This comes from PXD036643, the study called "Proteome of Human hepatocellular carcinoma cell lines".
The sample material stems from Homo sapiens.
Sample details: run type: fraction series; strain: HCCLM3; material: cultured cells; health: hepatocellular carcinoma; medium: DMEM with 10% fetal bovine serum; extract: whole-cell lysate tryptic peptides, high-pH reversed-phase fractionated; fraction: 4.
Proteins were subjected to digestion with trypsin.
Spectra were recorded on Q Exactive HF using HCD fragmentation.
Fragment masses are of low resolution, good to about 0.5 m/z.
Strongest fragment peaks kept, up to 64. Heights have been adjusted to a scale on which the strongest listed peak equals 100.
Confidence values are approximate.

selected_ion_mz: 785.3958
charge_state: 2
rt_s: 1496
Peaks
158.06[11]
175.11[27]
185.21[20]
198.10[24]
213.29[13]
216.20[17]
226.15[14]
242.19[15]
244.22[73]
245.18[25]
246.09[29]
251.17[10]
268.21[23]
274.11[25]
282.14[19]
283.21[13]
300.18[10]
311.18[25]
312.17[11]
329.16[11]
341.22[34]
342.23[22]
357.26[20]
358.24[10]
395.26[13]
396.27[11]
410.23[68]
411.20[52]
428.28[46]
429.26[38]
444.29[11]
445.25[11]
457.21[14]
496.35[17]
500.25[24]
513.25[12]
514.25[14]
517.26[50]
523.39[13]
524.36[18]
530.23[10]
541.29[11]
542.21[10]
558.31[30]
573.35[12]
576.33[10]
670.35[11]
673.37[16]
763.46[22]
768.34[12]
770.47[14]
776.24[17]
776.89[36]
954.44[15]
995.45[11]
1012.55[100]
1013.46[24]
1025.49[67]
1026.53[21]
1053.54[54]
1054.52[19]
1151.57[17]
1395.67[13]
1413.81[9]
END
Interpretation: SWQRPNQGVPSTGR (90%)
Mods: none
Calculated mass: 1568.7808 Da
Explained intensity: 33%
Protein: PDZ and LIM domain protein 5 (PDLIM5, Q96HC4)
Identified fragments: {"y1-17": 158.06, "y1": 175.11, "a2": 246.09, "b2": 274.11, "y5-17": 500.25, "y5": 517.26, "a4": 530.23, "b4-17": 541.29, "b4": 558.31, "y7": 673.37, "b8": 954.44, "y10-17": 995.45, "y10": 1012.55, "y10 iso1": 1013.46, "b9": 1053.54, "b9 iso1": 1054.52, "y11-17": 1151.57, "b13": 1395.67}